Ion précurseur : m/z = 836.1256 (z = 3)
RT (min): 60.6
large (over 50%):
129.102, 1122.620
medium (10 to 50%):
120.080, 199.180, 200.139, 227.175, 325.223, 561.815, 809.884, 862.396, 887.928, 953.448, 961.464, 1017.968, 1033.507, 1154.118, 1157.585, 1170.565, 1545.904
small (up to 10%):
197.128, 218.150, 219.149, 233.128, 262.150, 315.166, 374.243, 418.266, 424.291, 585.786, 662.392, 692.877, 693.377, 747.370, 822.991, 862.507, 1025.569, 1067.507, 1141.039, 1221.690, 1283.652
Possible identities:
  AKDTTMVDVPVKVPYSILMSLAK - 0.99
Formula: C113H192N26O33S2; Mass error: -1.5 ppm; Explained intensity: 65%; Protein match: Seed maturation protein PM22 (PM22, Q9XER5)
Peak identities:
218.150 y2 +AK
418.266 y4 +SL
662.392 y6 +LM
862.507 y8 +SI
1025.569 y9 +Y
1122.620 y10 +P
561.815 y10^2
1221.690 y11 +V
1545.904 y14 +PVK
822.991 y15^2 +V
1154.118 y21^2
200.139 b2 +AK
315.166 b3 +D
747.370 b7
862.396 b8 +D
961.464 b9 +V
1157.585 b11 +PV
692.877 b13^2 +KV
129.102 y1-H2O
197.128 int VP
325.223 int PVK
424.291 int VPVK
693.377 b13^2 M+1
Probable second peptide in the scan: LLFVEMGVGYDLHGQDITAAAMR (3+, m/z 836.42): b2 227.175, b3 374.243, y10 1033.507, y11 1170.565, y12 1283.652

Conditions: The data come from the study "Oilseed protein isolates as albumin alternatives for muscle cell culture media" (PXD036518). Experimental condition: organism: Glycine max; material: soybean protein isolate; extract: alkaline extraction, acid precipitation, soluble at pH 7.2, ultrafiltration 3 kDa. The protease used was trypsin. Instrument: Orbitrap Exploris 480, HCD.